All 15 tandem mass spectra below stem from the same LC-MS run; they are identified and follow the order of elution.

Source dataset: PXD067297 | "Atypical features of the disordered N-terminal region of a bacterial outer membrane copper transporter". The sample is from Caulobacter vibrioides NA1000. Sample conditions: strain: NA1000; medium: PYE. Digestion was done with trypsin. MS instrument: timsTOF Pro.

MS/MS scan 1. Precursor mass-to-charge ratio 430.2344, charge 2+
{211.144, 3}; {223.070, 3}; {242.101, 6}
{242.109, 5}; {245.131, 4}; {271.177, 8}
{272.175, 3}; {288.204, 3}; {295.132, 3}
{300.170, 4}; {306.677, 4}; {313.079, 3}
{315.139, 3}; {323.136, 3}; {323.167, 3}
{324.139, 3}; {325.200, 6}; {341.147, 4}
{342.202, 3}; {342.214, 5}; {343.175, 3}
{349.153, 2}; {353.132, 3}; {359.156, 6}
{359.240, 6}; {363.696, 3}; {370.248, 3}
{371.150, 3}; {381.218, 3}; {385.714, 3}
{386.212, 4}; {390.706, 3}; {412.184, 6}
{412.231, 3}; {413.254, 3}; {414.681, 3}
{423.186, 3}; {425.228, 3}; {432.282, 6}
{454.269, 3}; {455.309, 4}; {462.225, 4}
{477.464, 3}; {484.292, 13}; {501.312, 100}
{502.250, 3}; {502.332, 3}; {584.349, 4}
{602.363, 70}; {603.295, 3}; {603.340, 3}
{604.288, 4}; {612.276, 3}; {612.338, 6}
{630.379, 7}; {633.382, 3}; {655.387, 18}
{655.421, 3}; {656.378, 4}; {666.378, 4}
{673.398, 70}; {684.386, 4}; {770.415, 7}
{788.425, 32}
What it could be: {"ADATAAALR": "99%"}
Molecular formula: C35H62N12O13 | Bond coverage: 6 of 8 | Protein match: N-acyl-D-glucosamine 2-epimerase (CCNA_03732, A0A0H3CCZ1) | Taxon: Caulobacter vibrioides | Order not shown by the fragments: L8-R9
Marked peaks:
| m/z | ion |
|---|---|
| 501.31 | y5 |
| 602.36 | y6 |
| 673.40 | y7 |
| 788.43 | y8 |
| 655.39 | y7-H2O |
| 484.29 | y5-NH3 |
| 271.18 | y2-NH3 |
| 770.42 | y8-H2O |
| 359.24 | y3 |
| 412.18 | b5-H2O |
| 359.16 | b4 |
| 342.21 | y3-NH3 |
| 656.38 | y7-NH3 |
| 341.15 | b4-H2O |
| 584.35 | y6-H2O |
| 413.25 | y4-NH3 |
| 288.20 | y2 |
| 385.71 | y8-H2O^2 |

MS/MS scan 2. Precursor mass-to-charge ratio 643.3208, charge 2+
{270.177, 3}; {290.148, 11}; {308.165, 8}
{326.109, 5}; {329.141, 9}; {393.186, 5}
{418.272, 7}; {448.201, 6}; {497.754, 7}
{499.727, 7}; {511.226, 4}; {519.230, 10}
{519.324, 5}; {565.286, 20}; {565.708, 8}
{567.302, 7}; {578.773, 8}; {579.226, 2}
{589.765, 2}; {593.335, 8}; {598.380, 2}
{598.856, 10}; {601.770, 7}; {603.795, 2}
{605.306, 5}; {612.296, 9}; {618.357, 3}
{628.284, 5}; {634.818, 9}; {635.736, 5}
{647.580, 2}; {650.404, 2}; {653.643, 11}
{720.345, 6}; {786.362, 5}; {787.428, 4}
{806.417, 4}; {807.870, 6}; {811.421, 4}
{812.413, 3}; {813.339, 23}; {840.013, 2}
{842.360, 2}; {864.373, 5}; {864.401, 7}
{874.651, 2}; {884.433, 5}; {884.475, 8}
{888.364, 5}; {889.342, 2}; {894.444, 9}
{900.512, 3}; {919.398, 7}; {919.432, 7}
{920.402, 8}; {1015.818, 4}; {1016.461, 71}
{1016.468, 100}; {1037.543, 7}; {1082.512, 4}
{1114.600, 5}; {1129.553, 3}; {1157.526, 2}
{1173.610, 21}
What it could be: {"GVLPAERDEDGK": "98%"}
Molecular formula: C53H88N16O21 | Bond coverage: 6 of 11 | Protein match: Uncharacterized protein (CCNA_00484, A0A0H3C3U6) | Taxon: Caulobacter vibrioides | Order not shown by the fragments: G1-V2, A5-E6, R7-D8, E9-D10, G11-K12
Marked peaks:
| m/z | ion |
|---|---|
| 1016.46 | y9 |
| 565.29 | y10^2 |
| 634.82 | precursor-NH3^2 |
| 499.73 | y9-H2O^2 |
| 567.30 | b6 |
| 919.40 | y8 |
| 448.20 | y4 |
| 1082.51 | b10 |
| 270.18 | b3 |
| 1129.55 | y10 |

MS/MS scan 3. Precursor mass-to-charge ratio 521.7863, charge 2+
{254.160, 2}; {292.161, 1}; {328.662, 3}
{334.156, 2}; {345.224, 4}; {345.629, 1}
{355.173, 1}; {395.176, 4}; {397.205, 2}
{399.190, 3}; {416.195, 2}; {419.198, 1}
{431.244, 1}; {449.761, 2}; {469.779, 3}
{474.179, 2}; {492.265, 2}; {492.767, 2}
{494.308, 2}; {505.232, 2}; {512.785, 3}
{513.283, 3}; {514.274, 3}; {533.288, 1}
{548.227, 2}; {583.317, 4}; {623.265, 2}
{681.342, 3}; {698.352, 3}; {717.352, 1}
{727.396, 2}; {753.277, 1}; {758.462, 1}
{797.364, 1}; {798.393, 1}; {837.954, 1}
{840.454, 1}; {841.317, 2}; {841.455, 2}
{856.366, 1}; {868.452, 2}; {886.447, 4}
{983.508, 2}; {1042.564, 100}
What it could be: {"RPTIDDVAR": "90%"}
Molecular formula: C43H75N15O15 | Bond coverage: 5 of 8 | Protein match: SalR-family ligand-binding transcriptional regulator (CCNA_01829, A0A0H3C973) | Taxon: Caulobacter vibrioides | Order not shown by the fragments: T3-D5, V7-A8
Marked peaks:
| m/z | ion |
|---|---|
| 1042.56 | precursor |
| 583.32 | b5 |
| 345.22 | y3 |
| 886.45 | y8 |
| 513.28 | precursor-H2O^2 13C |
| 698.35 | b6 |
| 512.79 | precursor-H2O^2 |
| 254.16 | b2 |
| 868.45 | b8 |
| 292.16 | b5^2 |
| 840.45 | a8 |

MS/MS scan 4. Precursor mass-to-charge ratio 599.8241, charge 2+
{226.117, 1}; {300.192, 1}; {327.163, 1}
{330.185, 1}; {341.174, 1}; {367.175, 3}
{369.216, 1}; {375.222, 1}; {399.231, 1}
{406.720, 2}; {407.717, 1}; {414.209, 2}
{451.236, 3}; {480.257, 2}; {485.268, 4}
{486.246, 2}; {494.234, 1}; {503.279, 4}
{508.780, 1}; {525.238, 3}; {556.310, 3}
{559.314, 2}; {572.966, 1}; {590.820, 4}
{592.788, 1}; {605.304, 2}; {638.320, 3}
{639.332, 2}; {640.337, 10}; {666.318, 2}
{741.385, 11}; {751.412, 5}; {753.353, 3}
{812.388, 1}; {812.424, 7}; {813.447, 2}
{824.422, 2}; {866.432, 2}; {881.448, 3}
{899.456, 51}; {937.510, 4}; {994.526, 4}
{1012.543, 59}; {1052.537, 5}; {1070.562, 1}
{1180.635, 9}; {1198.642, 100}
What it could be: {"SVISATHQIDK": "99%"}
Molecular formula: C51H87N15O18 | Bond coverage: 10 of 10 | Protein match: TonB-dependent outer membrane receptor (CCNA_01149, A0A0H3C8R7) | Taxon: Caulobacter vibrioides | Order not shown by the fragments: none
Marked peaks:
| m/z | ion |
|---|---|
| 1198.64 | precursor |
| 1012.54 | y9 |
| 899.46 | y8 |
| 741.39 | y6 |
| 640.34 | y5 |
| 812.42 | y7 |
| 1052.54 | b10 |
| 937.51 | b9 |
| 503.28 | y4 |
| 994.53 | y9-H2O |
| 590.82 | precursor-H2O^2 |
| 485.27 | y4-H2O |
| 556.31 | y10^2 |
| 881.45 | y8-H2O |
| 480.26 | internal THQI |
| 824.42 | b8 |
| 486.25 | y4-NH3 |
| 559.31 | b6 |
| 406.72 | y7^2 |
| 375.22 | y3 |
| 369.22 | b4-H2O |
| 494.23 | internal HQID |
| 300.19 | b3 |

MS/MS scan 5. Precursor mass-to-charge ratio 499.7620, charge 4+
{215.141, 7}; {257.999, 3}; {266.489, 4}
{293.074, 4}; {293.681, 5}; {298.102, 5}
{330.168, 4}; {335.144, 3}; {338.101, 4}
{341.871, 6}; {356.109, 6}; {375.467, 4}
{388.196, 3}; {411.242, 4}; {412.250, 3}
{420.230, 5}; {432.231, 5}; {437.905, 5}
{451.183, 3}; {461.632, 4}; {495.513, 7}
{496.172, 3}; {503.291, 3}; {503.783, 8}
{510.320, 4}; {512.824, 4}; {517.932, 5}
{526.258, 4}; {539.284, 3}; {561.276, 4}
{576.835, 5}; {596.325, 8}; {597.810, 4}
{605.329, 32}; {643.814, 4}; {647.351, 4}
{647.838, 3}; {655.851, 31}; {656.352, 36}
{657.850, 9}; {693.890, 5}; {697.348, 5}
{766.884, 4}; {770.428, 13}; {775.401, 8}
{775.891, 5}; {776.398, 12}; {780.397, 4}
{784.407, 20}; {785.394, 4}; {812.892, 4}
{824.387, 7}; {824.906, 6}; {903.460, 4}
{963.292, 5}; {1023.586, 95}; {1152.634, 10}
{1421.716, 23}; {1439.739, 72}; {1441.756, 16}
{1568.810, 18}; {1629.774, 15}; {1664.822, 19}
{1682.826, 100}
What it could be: {"VTIDQETGEPRPYVHVR": "99%"}
Molecular formula: C87H138N26O28 | Bond coverage: 10 of 16 | Protein match: DUF1285 domain-containing protein (CCNA_00411, A0A0H3C596) | Taxon: Caulobacter vibrioides | Order not shown by the fragments: V1-I3, P10-R11, P12-Y13, H15-R17
Marked peaks:
| m/z | ion |
|---|---|
| 1682.83 | y14 |
| 1023.59 | y8 |
| 1439.74 | y12 |
| 656.35 | y5-NH3 |
| 605.33 | y10^2 |
| 655.85 | y11^2 |
| 1421.72 | y12-H2O |
| 784.41 | y13^2 |
| 1664.82 | y14-H2O |
| 770.43 | y6 |
| 1152.63 | y9 |
| 503.78 | y8-NH3^2 |
| 775.40 | y13-H2O^2 |
| 596.33 | y10-H2O^2 |
| 215.14 | internal TI |
| 495.51 | precursor-NH3^4 |
| 341.87 | y8^3 |
| 775.89 | y13-NH3^2 |
| 510.32 | y4 |
| 411.24 | y3 |
| 647.35 | y11-NH3^2 |
| 330.17 | internal TID |
| 539.28 | b5-H2O |

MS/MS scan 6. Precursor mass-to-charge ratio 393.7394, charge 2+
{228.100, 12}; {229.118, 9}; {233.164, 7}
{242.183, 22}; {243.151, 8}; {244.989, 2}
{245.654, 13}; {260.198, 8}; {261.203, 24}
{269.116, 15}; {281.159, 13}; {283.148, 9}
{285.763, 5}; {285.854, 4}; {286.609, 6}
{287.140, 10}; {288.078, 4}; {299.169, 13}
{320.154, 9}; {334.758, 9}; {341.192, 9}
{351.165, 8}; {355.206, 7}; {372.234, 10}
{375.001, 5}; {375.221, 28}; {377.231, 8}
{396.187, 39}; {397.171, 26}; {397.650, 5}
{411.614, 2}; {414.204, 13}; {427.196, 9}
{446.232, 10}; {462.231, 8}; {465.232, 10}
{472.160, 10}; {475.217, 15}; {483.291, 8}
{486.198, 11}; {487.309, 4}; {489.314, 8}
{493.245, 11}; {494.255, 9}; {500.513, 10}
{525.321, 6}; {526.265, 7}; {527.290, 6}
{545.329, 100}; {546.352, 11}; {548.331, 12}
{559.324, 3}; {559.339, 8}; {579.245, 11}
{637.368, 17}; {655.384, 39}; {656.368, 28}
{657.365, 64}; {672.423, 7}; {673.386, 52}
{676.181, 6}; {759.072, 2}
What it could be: {"IQGLDLK": "90%"}
Molecular formula: C35H63N9O11 | Bond coverage: 5 of 6 | Protein match: TonB-dependent receptor (CCNA_00615, A0A0H3C5V2) | Taxon: Caulobacter vibrioides | Order not shown by the fragments: L6-K7
Marked peaks:
| m/z | ion |
|---|---|
| 545.33 | y5 |
| 673.39 | y6 |
| 655.38 | y6-H2O |
| 656.37 | y6-NH3 |
| 375.22 | y3 |
| 299.17 | b3 |
| 281.16 | b3-H2O |
| 260.20 | y2 |
| 527.29 | b5 |

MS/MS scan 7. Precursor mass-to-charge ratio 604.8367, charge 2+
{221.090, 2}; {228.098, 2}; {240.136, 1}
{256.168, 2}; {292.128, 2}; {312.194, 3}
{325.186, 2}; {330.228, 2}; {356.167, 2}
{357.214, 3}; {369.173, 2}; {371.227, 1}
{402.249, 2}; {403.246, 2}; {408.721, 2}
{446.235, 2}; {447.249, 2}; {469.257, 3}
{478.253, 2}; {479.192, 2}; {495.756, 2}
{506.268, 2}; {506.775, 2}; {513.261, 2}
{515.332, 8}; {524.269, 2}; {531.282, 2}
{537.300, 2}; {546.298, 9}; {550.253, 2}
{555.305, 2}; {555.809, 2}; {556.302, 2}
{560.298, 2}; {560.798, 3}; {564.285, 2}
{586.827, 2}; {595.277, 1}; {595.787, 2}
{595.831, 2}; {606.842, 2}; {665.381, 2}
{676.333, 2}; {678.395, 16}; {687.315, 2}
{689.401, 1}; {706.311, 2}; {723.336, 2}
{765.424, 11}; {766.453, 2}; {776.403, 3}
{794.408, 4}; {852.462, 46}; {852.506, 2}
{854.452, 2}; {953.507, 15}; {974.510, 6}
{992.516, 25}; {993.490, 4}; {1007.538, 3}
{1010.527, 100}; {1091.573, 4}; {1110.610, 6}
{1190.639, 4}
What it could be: {"VVGTSSYLNIR": "99%"}
Molecular formula: C53H89N15O17 | Bond coverage: 8 of 10 | Protein match: Ribosomal-protein-alanine acetyltransferase (CCNA_00727, A0A0H3C652) | Taxon: Caulobacter vibrioides | Order not shown by the fragments: N9-R11
Marked peaks:
| m/z | ion |
|---|---|
| 1010.53 | y9 |
| 852.46 | y7 |
| 992.52 | y9-H2O |
| 678.40 | y5 |
| 953.51 | y8 |
| 765.42 | y6 |
| 546.30 | y10-H2O^2 |
| 515.33 | y4 |
| 1091.57 | y10-H2O |
| 993.49 | y9-NH3 |
| 357.21 | b4 |
| 256.17 | b3 |
| 513.26 | b6-H2O |
| 402.25 | y3 |
| 555.31 | y10^2 |
| 555.81 | y10^2 13C |
| 595.83 | precursor-H2O^2 |
| 531.28 | b6 |
| 676.33 | b7-H2O |

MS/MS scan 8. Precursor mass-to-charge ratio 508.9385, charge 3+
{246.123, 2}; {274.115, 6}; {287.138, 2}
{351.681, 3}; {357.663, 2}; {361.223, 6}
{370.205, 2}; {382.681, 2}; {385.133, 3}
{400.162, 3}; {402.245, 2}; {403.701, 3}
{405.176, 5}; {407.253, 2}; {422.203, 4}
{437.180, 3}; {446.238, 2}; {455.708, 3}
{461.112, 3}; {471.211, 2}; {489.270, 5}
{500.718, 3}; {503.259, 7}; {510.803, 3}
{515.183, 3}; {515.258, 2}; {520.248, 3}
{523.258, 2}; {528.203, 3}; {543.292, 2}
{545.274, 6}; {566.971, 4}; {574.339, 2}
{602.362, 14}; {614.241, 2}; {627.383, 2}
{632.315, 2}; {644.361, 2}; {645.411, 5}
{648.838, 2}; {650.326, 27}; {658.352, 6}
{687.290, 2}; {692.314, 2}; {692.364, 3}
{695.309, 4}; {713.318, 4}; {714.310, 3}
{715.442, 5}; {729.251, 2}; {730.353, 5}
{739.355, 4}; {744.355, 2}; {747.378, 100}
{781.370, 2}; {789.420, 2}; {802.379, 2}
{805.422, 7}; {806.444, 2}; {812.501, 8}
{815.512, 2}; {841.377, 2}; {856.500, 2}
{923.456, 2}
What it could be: {"DPTNSPTPLIQVSR": "90%"}
Molecular formula: C65H109N19O23 | Bond coverage: 5 of 13 | Protein match: TonB-dependent outer membrane receptor ChvT (chvT, A0A0H3CCA6) | Taxon: Caulobacter vibrioides | Order not shown by the fragments: D1-T7, V12-R14
Marked peaks:
| m/z | ion |
|---|---|
| 602.36 | y5 |
| 812.50 | y7 |
| 503.26 | precursor-NH3^3 |
| 361.22 | y3 |
| 489.27 | y4 |
| 715.44 | y6 |
| 695.31 | b7-H2O |
| 713.32 | b7 |
| 923.46 | b9 |

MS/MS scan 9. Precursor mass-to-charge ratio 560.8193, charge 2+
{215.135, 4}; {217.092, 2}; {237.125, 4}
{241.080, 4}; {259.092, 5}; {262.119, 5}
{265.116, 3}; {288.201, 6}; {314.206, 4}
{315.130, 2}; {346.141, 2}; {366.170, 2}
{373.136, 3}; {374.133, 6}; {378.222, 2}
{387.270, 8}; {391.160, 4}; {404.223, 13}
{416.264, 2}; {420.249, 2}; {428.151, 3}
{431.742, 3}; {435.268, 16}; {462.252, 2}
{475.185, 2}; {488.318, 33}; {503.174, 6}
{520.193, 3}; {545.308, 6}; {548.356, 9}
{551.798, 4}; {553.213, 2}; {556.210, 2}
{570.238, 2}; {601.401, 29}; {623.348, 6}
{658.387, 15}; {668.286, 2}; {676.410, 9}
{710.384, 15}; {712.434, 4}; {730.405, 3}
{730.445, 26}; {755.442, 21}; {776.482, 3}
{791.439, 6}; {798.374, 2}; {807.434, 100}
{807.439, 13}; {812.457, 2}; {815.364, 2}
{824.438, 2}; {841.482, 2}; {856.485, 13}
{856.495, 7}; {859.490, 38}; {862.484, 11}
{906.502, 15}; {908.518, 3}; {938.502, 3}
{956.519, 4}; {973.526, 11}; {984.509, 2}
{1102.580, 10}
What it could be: {"TLVPSYTLAR": "90%"}
Molecular formula: C51H85N13O15 | Bond coverage: 4 of 9 | Protein match: TonB-dependent outer membrane receptor (CCNA_01149, A0A0H3C8R7) | Taxon: Caulobacter vibrioides | Order not shown by the fragments: T1-L2, Y6-R10
Marked peaks:
| m/z | ion |
|---|---|
| 807.43 | y7 |
| 906.50 | y8 |
| 710.38 | y6 |
| 404.22 | y7^2 |
| 623.35 | y5 |
| 215.14 | b2 |
| 314.21 | b3 |
Probably mixed in: EEADQIFLR (2+, m/z 560.78): b2 259.09, y2 288.20, y3 435.27, y4 548.36, y5 676.41, y6 791.44

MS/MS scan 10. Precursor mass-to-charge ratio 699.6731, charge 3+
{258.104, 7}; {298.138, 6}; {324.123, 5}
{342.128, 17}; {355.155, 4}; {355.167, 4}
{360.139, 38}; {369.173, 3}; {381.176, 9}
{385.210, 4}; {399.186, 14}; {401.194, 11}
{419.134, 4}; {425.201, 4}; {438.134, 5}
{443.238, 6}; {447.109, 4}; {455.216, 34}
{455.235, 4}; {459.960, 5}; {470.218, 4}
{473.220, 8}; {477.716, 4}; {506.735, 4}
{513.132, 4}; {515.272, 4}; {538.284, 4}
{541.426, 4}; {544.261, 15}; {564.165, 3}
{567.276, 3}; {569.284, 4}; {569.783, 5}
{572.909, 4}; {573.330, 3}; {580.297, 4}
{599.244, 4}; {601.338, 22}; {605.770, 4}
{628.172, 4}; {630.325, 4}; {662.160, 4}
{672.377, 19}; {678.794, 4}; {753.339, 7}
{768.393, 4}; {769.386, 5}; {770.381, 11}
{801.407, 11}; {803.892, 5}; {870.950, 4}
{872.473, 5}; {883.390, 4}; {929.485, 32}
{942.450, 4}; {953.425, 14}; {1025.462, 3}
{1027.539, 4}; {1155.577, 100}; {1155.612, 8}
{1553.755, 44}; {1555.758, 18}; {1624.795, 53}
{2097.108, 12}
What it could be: {"(ac)-TDTIAPEATPEGAEAGQAGIR": "90%"}
Molecular formula: C87H141N25O35 | Bond coverage: 9 of 20 | Protein match: Protein-export protein SecB (secB, B8GW20) | Taxon: Caulobacter vibrioides | Order not shown by the fragments: T1-T3, P6-T9, P10-E11, G16-R21
Marked peaks:
| m/z | ion |
|---|---|
| 1155.58 | y12 |
| 1624.80 | y17 |
| 1553.76 | y16 |
| 360.14 | b3 |
| 455.22 | b4-H2O |
| 929.49 | y10 |
| 601.34 | y6 |
| 672.38 | y7 |
| 342.13 | b3-H2O |
| 544.26 | b5 |
| 399.19 | internal PEAT |
| 801.41 | y8 |
| 473.22 | b4 |
| 298.14 | internal APE |
| 872.47 | y9 |
| 803.89 | y17-H2O^2 |
| 569.78 | y12-NH3^2 |
| 942.45 | b9 |
| 569.28 | y12-H2O^2 |

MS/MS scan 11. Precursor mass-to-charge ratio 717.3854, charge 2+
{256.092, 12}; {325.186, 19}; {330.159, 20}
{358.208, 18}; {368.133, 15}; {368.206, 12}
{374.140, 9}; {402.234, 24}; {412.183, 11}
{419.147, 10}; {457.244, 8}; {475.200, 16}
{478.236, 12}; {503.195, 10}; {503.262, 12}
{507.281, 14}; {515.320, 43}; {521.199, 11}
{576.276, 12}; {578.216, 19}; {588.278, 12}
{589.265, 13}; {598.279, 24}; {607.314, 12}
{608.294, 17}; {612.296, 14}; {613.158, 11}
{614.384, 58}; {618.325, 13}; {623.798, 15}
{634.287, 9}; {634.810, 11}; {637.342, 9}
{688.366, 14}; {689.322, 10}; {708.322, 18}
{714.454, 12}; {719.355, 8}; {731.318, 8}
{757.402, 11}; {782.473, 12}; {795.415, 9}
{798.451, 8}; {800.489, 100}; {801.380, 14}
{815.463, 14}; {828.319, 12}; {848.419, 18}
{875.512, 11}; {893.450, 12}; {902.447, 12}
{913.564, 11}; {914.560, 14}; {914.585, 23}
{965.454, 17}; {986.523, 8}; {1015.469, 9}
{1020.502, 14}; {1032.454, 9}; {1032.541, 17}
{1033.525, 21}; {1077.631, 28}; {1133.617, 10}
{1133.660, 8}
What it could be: {"GGEGGYLSVVLTPGK": "90%"}
Molecular formula: C64H104N16O21 | Bond coverage: 6 of 14 | Protein match: Pilus assembly protein CpaB (cpaB, A0A0H3CC71) | Taxon: Caulobacter vibrioides | Order not shown by the fragments: G1-G4, G5-Y6, S8-V9, T12-K15
Marked peaks:
| m/z | ion |
|---|---|
| 800.49 | y8 |
| 614.38 | y6 |
| 515.32 | y5 |
| 402.23 | y4 |
| 1032.54 | b11 |
| 782.47 | y8-H2O |
| 913.56 | y9 |
| 521.20 | b6 |
| 503.20 | b6-H2O |
| 634.29 | b7 |
| 1133.66 | y11 |

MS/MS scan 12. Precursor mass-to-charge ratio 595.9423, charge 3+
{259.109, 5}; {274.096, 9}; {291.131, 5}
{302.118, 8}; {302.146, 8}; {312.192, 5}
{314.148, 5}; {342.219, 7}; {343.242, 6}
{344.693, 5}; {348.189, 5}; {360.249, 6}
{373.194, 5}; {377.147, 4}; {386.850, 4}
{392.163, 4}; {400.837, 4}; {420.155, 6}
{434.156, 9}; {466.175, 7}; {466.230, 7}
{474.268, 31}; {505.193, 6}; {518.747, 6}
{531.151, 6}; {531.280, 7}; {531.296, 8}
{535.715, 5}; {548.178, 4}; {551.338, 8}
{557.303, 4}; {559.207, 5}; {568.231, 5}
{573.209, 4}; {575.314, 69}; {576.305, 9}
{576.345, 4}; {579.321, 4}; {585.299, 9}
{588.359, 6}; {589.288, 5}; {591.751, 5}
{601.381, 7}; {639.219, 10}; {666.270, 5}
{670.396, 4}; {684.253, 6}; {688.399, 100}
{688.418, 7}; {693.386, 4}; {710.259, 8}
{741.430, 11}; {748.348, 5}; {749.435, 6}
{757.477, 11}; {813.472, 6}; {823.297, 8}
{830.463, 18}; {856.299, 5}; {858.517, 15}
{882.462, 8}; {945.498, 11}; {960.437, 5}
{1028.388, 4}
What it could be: {"MWDYSSADAALTDALR": "90%"}
Molecular formula: C77H116N20O27S | Bond coverage: 4 of 15 | Protein match: Glutamate dehydrogenase/leucine dehydrogenase (CCNA_02164, A0A0H3CBC2) | Taxon: Caulobacter vibrioides | Order not shown by the fragments: M1-A7, D8-A10, D13-R16
Marked peaks:
| m/z | ion |
|---|---|
| 688.40 | y6 |
| 575.31 | y5 |
| 474.27 | y4 |
| 945.50 | y9 |
| 741.43 | y7-H2O |
| 557.30 | y5-H2O |

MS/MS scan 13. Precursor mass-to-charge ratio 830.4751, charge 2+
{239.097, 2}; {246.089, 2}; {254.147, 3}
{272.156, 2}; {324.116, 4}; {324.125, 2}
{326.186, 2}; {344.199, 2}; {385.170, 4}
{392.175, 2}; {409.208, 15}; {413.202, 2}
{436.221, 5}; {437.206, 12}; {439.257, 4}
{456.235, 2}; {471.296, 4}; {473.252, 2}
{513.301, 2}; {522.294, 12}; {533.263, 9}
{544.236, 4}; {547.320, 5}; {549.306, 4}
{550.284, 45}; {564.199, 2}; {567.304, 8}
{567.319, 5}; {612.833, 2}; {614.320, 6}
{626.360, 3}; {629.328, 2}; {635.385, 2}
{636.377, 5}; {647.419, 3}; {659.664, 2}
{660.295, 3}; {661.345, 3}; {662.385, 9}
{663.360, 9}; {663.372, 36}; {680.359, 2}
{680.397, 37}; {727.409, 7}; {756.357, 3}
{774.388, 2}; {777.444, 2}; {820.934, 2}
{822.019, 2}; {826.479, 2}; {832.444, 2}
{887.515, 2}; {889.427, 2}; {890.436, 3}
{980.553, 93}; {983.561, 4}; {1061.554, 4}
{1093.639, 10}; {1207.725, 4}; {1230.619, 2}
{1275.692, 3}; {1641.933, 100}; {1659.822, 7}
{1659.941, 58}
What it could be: {"QPDLLIPGVIAAEPAR": "90%"}
Molecular formula: C75H126N20O22 | Bond coverage: 6 of 15 | Protein match: Nicotinate-nucleotide--dimethylbenzimidazole phosphoribosyltransferase (CCNA_01367, A0A0H3C745) | Taxon: Caulobacter vibrioides | Order not shown by the fragments: Q1-L5, A11-R16
Marked peaks:
| m/z | ion |
|---|---|
| 980.55 | y10 |
| 1659.94 | precursor |
| 550.28 | b5-NH3 |
| 680.40 | b6 |
| 663.37 | b6-NH3 |
| 437.21 | b4-NH3 |
| 1093.64 | y11 |
| 662.39 | b6-H2O |
| 727.41 | y7 |
| 614.32 | y6 |
| 547.32 | y11^2 |
| 567.32 | b5 |
| 436.22 | b4-H2O |
| 324.12 | b3-NH3 |
| 439.26 | internal PDLL |
| 549.31 | b5-H2O |
| 777.44 | b7 |
| 826.48 | y8 |
| 326.19 | y3-NH3 |

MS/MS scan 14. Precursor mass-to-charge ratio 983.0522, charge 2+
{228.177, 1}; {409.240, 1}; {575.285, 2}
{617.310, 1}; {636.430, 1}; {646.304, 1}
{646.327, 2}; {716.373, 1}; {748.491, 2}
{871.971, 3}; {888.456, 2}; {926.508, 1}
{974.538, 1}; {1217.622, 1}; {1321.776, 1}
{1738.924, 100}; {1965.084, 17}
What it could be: {"LLPPLTISELEIAEAEAR": "90%"}
Molecular formula: C88H149N21O29 | Bond coverage: 7 of 17 | Protein match: Acetylornithine aminotransferase 1 (argD1, Q9AAL3) | Taxon: Caulobacter vibrioides | Order not shown by the fragments: P3-L5, T6-I7, S8-L10, E11-I12, E14-R18
Marked peaks:
| m/z | ion |
|---|---|
| 1738.92 | y16 |
| 1965.08 | precursor |
| 748.49 | b7 |
| 575.29 | y5 |
| 888.46 | y8 |
| 716.37 | y13^2 |
| 974.54 | precursor-NH3^2 |
| 1217.62 | y11 |
| 646.30 | y6 |
| 926.51 | y17^2 |

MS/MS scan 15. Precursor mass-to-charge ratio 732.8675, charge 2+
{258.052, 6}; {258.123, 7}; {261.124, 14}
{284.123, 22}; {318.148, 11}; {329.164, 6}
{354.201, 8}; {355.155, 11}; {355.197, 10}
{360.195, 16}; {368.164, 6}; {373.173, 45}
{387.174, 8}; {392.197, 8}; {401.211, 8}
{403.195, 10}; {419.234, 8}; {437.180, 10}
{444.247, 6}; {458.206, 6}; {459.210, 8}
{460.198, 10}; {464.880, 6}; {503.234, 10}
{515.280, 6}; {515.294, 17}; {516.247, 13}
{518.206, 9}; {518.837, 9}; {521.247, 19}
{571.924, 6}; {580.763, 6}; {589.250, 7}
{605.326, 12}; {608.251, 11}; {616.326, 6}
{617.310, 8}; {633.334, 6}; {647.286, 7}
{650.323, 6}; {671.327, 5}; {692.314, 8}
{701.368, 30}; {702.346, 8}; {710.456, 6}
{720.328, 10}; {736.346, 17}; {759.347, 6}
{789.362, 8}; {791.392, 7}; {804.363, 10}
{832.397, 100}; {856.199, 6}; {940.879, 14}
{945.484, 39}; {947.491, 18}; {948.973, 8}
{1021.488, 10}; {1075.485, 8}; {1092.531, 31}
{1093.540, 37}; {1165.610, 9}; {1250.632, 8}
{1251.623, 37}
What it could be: {"DVSAFLMWAAEPK": "99%"}
Molecular formula: C68H101N15O19S | Bond coverage: 8 of 12 | Protein match: Cytochrome c1 (CCNA_00507, A0A0H3C704) | Taxon: Caulobacter vibrioides | Order not shown by the fragments: D1-V2, S3-A4, E11-K13
Marked peaks:
| m/z | ion |
|---|---|
| 832.40 | y7 |
| 373.17 | b4 |
| 945.48 | y8 |
| 1093.54 | b10 13C |
| 1092.53 | b10 |
| 701.37 | y6 |
| 284.12 | b3-H2O |
| 355.16 | b4-H2O |
| 1021.49 | b9 |
| 355.20 | y3-H2O |
| 1250.63 | y11 |
| 419.23 | internal SAFL |
| 617.31 | y11-NH3^2 |
| 458.21 | internal WAAE |
| 633.33 | b6 |
| 329.16 | internal WAA |
| 444.25 | y4 |
| 515.28 | y5 |